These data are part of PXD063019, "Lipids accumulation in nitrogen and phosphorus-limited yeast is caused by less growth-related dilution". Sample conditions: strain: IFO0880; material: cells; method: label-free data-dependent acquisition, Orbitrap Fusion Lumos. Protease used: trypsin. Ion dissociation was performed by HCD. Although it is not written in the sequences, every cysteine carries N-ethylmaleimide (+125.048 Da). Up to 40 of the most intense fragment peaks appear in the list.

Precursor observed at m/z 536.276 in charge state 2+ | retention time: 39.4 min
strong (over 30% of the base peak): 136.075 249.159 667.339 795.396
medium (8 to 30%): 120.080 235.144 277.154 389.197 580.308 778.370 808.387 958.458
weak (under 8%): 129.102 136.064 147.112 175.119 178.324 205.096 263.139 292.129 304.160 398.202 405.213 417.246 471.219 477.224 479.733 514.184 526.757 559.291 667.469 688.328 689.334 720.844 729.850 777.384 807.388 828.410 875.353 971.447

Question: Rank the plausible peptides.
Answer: LYQSYLER
Confidence: 0.99
Could also be: nothing close

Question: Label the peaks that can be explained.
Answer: immonium Y 136.075, y1 175.119, a2 249.159, b2 277.154, int. YQ 292.129, y2 304.160, y6-H2O²⁺ 389.197, y6²⁺ 398.202, b3 405.213, y3 417.246, y7-NH3²⁺ 471.219, y7²⁺ 479.733, y4 580.308, y5 667.339, y6-H2O 777.384, y6-NH3 778.370, y6 795.396, y7 958.458

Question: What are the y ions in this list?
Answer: y1, y2, y3, y4, y5, y6 and y7.

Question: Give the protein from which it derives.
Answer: DNA helicase (Rt10032_c24g6683, A0A511KRZ8, Rhodotorula toruloides), residues 804 to 811 (shared; other genes: 3).

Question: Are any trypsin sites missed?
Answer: None were missed.

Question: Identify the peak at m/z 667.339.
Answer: The peak at m/z 667.339 belongs to y5, i.e. the last 5 residues (SYLER), charge 1+.